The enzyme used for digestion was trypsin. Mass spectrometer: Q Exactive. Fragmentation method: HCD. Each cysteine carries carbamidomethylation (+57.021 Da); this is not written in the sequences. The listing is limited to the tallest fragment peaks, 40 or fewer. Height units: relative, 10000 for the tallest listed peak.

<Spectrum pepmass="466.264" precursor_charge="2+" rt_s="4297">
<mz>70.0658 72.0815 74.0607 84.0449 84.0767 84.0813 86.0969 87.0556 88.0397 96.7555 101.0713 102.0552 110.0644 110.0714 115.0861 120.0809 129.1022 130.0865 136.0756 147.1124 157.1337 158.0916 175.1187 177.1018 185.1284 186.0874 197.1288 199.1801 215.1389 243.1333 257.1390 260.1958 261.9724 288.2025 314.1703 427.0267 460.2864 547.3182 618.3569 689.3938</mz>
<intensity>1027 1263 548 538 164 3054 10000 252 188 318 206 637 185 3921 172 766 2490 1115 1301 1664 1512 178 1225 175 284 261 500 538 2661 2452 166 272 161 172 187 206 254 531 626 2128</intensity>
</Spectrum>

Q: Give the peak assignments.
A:
175.1187: y1
288.2025: y2
460.2864: y4
547.3182: y5
618.3569: y6
689.3938: y7
243.1333: b2
314.1703: b3
158.0916: y1-NH3
215.1389: a2
157.1337: internal AL-CO
185.1284: internal AL
74.0607: imm T
84.0449: imm E-H2O
86.0969: imm L/I
102.0552: imm E

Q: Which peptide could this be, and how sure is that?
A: LEAASTALR
Conf.: 99%